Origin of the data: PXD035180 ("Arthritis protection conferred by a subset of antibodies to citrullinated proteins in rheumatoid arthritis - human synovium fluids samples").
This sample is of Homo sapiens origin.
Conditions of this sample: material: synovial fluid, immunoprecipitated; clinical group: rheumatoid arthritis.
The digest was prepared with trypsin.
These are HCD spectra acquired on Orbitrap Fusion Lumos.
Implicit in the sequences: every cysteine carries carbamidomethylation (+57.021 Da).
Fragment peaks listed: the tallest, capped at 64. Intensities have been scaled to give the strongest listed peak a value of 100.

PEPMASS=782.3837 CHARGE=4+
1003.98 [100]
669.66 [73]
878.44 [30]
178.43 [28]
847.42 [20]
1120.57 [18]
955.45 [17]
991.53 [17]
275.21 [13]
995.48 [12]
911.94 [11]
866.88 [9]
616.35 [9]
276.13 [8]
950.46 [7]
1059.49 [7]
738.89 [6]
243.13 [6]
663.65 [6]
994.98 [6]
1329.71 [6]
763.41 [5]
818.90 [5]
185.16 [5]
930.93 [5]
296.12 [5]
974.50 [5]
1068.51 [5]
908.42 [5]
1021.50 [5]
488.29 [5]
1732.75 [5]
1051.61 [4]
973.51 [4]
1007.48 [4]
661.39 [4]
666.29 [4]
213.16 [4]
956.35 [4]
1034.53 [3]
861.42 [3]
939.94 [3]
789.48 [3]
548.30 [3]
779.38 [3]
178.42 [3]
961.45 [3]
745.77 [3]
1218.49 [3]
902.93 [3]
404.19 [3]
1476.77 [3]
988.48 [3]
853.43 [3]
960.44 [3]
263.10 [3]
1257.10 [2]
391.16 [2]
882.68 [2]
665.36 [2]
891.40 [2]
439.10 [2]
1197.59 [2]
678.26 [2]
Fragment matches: 275.21 y2+; 548.30 y5+; 661.39 y6+; 789.48 y7+; 1051.61 y9+; 1329.71 y11+; 665.36 y11++; 1476.77 y12+; 738.89 y12++; 818.90 y13++; 847.42 y14++; 911.94 y15++; 955.45 y16++; 1003.98 y17++; 669.66 y17+++; 1068.51 y18++; 213.16 b2+; 488.29 b4+; 616.35 b5+; 763.41 b6+; 878.44 b7+; 991.53 b8+; 1120.57 b9+; 902.93 y15-H2O++; 994.98 y17-H2O++; 995.48 y17-NH3++; 1059.49 y18-H2O++; 974.50 b8-NH3+; 185.16 a2+; 243.13 internal LE; 263.10 internal FD; 276.13 internal FQ; 391.16 internal QFD; 404.19 internal FQQ; 678.26 internal PSEGCF
Match: LVFQQFDLEPSEGCFYDYVKISADKK (confident, 99%)
Mods: only the fixed ones; Theoretical neutral mass: 3125.5056 Da; Mass error: +0.0 ppm; Explained intensity: 76%; Bond coverage: 18 of 25; Protein's organism: Homo sapiens; Residues whose order the peaks leave open: L1-V2, F3-Q4, Y16-D17, Y18-V19, S22-D24